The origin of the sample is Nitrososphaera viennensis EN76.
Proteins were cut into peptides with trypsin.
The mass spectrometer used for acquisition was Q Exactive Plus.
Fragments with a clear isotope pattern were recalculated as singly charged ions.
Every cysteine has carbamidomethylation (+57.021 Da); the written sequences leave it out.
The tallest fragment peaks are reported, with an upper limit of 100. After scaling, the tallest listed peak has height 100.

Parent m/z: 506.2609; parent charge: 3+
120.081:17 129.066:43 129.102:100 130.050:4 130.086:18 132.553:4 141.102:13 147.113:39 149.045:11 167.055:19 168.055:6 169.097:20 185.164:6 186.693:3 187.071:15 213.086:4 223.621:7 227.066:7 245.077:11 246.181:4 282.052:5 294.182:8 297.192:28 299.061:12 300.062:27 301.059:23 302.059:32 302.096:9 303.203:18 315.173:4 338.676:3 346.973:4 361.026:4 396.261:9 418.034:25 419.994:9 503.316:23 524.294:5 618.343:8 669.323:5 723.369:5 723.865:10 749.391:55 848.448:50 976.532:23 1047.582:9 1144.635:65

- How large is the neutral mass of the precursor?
  M = (m/z − 1.00728) × 3 = 1515.761 Da.

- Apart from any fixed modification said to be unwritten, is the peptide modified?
  The answer is no.

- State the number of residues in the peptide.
  It contains 15 residues.

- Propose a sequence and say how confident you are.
  AGEDPAKVMDSLGVK (secure, 99%)

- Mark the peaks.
  m/z 129.066: b2
m/z 129.102: y1-H2O
m/z 130.086: y1-NH3
m/z 141.102: internal PA-CO
m/z 147.113: y1
m/z 169.097: internal PA
m/z 187.071: internal GE
m/z 213.086: internal DP
m/z 227.066: internal ED-H2O
m/z 245.077: internal ED
m/z 246.181: y2
m/z 297.192: internal PAK
m/z 302.096: internal GED
m/z 303.203: y3
m/z 396.261: internal PAKV
m/z 503.316: y5
m/z 524.294: y10++
m/z 618.343: y6
m/z 669.323: b7
m/z 723.369: y14++
m/z 749.391: y7
m/z 848.448: y8
m/z 976.532: y9
m/z 1047.582: y10
m/z 1144.635: y11